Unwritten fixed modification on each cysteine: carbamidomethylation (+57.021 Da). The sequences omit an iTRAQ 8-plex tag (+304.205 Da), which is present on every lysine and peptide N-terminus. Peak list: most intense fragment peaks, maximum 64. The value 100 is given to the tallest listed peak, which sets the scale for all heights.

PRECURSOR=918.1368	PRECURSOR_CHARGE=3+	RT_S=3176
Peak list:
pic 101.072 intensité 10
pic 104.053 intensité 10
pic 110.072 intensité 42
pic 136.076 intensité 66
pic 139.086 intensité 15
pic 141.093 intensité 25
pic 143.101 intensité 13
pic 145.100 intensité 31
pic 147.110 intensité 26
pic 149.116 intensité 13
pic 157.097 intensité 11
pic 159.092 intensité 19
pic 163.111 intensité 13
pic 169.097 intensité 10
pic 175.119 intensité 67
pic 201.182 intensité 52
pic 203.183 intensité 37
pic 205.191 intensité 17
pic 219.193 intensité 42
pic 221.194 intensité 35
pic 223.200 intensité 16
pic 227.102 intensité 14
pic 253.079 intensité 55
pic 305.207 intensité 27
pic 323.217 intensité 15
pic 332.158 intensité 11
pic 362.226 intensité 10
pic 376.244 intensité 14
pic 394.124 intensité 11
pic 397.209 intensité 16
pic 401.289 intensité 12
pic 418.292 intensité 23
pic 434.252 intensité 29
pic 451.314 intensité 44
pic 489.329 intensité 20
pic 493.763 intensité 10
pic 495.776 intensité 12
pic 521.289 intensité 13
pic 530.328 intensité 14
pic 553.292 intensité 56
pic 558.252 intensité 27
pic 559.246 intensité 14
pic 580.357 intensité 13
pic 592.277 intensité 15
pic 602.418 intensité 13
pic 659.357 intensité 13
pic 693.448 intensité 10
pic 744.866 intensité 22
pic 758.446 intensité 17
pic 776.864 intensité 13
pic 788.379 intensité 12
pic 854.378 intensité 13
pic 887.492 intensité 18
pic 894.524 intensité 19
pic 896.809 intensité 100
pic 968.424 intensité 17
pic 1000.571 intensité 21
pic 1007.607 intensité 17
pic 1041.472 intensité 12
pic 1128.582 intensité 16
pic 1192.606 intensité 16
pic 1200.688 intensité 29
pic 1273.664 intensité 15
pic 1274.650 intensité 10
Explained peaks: 175.12 [y(1) +R], 401.29 [y(3) +LI], 530.33 [y(4) +E], 758.45 [y(6) +VE], 887.49 [y(7) +E], 1000.57 [y(8) +L], 1200.69 [y(10) +SI], 434.25 [b(1) +E], 521.29 [b(2) +S], 495.78 [b(6)++], 553.29 [b(7)++ +D], 776.86 [b(11)++], 896.81 [precursor-CH4SO+++], 101.07 [immonium Q], 104.05 [immonium M]
Peptide: ESVVRDDQM[Oxidation]GDSILEVEELIR [99%]
Modifications: oxidation on M9
Mass error: -0.6 ppm
Protein match: Putative spectrin beta chain, non-erythrocytic 2 isoform X1 (C7M84_022168, A0A423U7J3)
Residues: 3388-3408
Taxon: Penaeus vannamei
Observed mass: 2751.389 Da
Residues whose order the peaks leave open: V3-D6, Q8-D11, S12-I13, V16-E17

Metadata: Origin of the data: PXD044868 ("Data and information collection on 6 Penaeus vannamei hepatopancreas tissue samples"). The sample was prepared from Penaeus vannamei. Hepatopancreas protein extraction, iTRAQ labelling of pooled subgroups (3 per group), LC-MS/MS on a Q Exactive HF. Recorded for this sample: material: hepatopancreas; treatment: white spot syndrome virus infection; time: 12 h post infection. Proteolysis: trypsin. What were the spectra measured on? Q Exactive HF.